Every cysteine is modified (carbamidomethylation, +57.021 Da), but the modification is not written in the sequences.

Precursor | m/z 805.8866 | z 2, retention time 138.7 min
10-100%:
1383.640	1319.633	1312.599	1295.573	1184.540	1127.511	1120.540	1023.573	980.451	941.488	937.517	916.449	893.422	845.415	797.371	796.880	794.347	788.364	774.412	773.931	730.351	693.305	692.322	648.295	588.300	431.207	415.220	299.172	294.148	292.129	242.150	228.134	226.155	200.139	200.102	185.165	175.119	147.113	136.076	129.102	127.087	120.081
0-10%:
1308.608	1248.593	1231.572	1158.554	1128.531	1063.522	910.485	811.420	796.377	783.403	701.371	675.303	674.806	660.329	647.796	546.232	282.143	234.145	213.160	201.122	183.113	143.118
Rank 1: NLAQGFSVTFDHM[Oxidation]K (0.99)
Modified residues: oxidation on M13
Monoisotopic mass: 1609.7559 Da
Precursor error: +1.7 ppm
Intensity explained: 64%
Cleavages seen: 12 of 13
Measured neutral mass: 1609.759 Da
Residues the ladder does not order: N1-L2
Fragment matches:
imm. F 120.081
y1-H2O 129.102
y1 147.113
int VT-H2O 183.113
int AQ 200.102
a2 200.139
int VT 201.122
b2 228.134
b3-NH3 282.143
int GFS 292.129
y2 294.148
b3 299.172
y3 431.207
y4 546.232
y11-H2O++ 647.796
y11-NH3++ 648.295
y12++ 692.322
y5 693.305
y6-CH4SO 730.351
y6 794.347
precursor-H2O++ 796.880
precursor-NH3++ 797.371
y7 893.422
y8-CH4SO 916.449
y8 980.451
y9-CH4SO 1063.522
y10-CH4SO 1120.540
y9 1127.511
y10 1184.540
y11-CH4SO 1248.593
y11-NH3 1295.573
y11 1312.599
y12-CH4SO 1319.633
y12 1383.640

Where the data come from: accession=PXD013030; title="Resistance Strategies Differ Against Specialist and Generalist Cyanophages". The sample: organism: Synechococcus; treatment: cyanophage infection. Protease for the digest: trypsin. Fragmentation was carried out by HCD, with Q Exactive as the instrument.